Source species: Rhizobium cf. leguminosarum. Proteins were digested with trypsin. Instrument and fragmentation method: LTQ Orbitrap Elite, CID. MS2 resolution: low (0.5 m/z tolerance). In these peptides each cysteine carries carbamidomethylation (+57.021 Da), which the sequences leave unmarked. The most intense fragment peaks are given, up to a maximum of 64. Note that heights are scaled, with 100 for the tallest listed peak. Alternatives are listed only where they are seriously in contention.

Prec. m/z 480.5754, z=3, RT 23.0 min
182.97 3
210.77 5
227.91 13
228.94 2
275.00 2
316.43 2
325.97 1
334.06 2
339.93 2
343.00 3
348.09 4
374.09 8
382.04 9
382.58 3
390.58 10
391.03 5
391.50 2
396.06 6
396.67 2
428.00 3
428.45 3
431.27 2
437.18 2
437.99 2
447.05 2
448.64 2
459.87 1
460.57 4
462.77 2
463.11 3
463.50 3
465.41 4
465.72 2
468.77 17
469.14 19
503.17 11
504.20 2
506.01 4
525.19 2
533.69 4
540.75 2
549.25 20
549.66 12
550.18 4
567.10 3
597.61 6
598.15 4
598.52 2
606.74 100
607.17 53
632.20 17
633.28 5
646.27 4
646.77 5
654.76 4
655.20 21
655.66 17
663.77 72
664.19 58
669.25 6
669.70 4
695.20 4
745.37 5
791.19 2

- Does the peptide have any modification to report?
  None to report.

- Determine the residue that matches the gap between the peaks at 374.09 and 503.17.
  Between the peaks lies a gap of 129.08, matching glutamate (E), for which the residue mass is 129.04.

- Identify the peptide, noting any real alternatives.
  1. LNDSHQIEEVGAK - very strong, 99%

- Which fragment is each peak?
  - b2, 227.91
- y3, 275.00
- b3, 343.00
- b6++, 348.09
- y4, 374.09
- b8++, 469.14
- y5, 503.17
- y5 iso1, 504.20
- b9++, 533.69
- y10++, 549.25
- b5, 567.10
- y11++, 606.74
- y6, 632.20
- y6 iso1, 633.28
- y12-NH3++ or y12-H2O++, 655.20
- y12++, 663.77
- b6, 695.20
- y7, 745.37